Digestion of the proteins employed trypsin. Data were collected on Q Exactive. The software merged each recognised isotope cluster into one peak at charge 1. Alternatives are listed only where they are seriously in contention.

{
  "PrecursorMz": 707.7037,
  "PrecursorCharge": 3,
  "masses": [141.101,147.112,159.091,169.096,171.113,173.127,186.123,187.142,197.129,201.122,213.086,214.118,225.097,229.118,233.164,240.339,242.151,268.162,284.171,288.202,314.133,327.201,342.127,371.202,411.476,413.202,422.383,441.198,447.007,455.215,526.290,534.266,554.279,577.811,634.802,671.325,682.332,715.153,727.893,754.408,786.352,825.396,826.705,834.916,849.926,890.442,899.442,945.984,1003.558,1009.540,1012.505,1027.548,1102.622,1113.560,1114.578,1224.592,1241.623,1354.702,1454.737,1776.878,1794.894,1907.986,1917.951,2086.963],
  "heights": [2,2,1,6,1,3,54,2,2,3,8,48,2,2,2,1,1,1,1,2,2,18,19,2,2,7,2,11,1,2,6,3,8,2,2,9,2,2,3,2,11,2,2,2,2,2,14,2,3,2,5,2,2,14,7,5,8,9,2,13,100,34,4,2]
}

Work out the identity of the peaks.
y_1 +K = 147.112, y_2 +H = 284.171, y_3 +S = 371.202, y_4 +Y = 534.266, y_5 +H = 671.325, y_6 +D = 786.352, y_7 +L = 899.442, y_8 +L = 1012.505, y_9 +T = 1113.560, y_10 +Q = 1241.623, y_11 +L = 1354.702, y_15 = 1794.894, y_16 +I = 1907.986, b_2 +NV = 214.118, b_3 +I = 327.201, y_10-NH3 = 1224.592, y_15-H2O = 1776.878, y_16-NH3 2+ = 945.984, a_2 = 186.123, int(EV-CO) = 201.122, int(PD) = 213.086, int(SH) = 225.097, int(EV) = 229.118, int(LQ) = 242.151, int(PDE) = 342.127, int(PDEV) = 441.198, int(IPDE) = 455.215, int(PDEVL) = 554.279

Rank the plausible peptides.
#1 NVIPDEVLQTLLDHYSHK (99%)

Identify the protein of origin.
Zinc finger protein 148 (ZNF148, Q9UQR1), residues 534 to 551.

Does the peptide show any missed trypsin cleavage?
It has none.

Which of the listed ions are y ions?
y1, y2, y3, y4, y5, y6, y7, y8, y9, y10, y11, y15 and y16.